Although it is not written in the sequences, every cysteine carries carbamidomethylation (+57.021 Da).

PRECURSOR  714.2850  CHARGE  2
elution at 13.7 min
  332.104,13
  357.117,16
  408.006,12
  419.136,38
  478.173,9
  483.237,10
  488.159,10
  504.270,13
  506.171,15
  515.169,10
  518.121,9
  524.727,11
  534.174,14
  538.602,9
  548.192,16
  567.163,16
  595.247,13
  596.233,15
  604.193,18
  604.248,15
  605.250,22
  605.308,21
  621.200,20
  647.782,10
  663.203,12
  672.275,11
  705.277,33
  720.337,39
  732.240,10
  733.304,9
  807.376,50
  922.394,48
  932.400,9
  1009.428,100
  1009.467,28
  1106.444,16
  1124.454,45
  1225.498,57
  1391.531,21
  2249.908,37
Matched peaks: y9 1009.428 | y11 1225.498 | y7 807.376 | y8 922.394 | y10 1124.454 | y6 720.337 | b4 419.136 | p-18^2 705.277 | y5 605.308 | b6 621.200 | y10-18 1106.444 | b5 506.171 | y11-18^2 604.248 | y4 504.270 | b5-18 488.159 | a5 478.173
Suggested sequence: SDTDSDSDTDELK, 99%
Modified residues: none
Chemical formula: C54H86N14O31
Theoretical neutral mass: 1426.5583 Da
Precursor error: -2.0 ppm
Matched intensity: 60%
Bonds covered: 8 of 12
Precursor neutral mass: 1426.555 Da
Order not fixed by the main ion series: S1-D2, D10-K13

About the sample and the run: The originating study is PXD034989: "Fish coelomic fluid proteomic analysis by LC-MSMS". Whole fluids stacked on NuPAGE gel and in-gel trypsin digested; HPLC fractions digested in solution. nanoLC on Aurora C18 column with 120 min (fluids) or 40 min (fractions) gradient, timsTOF Pro PASEF DDA. The enzyme used for digestion was trypsin. Measured on timsTOF Pro.